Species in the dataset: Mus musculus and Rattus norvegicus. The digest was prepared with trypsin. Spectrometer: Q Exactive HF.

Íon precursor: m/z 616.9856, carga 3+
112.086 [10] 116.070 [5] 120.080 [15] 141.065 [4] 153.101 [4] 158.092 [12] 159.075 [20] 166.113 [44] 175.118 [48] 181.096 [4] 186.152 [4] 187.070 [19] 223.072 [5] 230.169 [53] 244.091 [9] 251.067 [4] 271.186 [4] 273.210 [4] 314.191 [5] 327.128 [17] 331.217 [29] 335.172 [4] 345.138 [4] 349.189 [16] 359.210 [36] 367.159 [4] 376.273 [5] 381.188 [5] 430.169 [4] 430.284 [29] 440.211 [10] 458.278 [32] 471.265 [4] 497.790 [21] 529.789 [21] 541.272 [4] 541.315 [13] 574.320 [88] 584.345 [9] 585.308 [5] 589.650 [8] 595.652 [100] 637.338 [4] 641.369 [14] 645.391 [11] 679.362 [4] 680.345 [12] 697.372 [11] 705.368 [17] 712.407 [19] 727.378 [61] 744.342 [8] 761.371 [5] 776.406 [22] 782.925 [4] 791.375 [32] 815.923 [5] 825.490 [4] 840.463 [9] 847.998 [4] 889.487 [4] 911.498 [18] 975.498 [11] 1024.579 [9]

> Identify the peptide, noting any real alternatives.
(tmt)-EVM(ox)ADLALPM(ox)ADRR (confidence 99%)

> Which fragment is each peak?
112.086: imm R-NH3
158.092: y1-NH3
166.113: y2++
175.118: y1
230.169: tag ion
314.191: y2-NH3
331.217: y2
349.189: y6-CH4SO++
359.210: b1
381.188: y6++
430.284: a2
458.278: b2
497.790: y9-CH4SO++
529.789: y9++
541.315: b3-CH4SO
595.652: precursor-CH4SO+++
697.372: y6-CH4SO
727.378: b5-CH4SO
744.342: y6-NH3
761.371: y6
791.375: b5
840.463: b6-CH4SO
911.498: b7-CH4SO
975.498: b7
1024.579: b8-CH4SO

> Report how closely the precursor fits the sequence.
That is an error of -4.7 ppm, since the calculated m/z is 616.9885.

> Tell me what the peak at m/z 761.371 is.
At m/z 761.371 the ion is y6, which denotes the last 6 residues (PMADRR), charge 1+.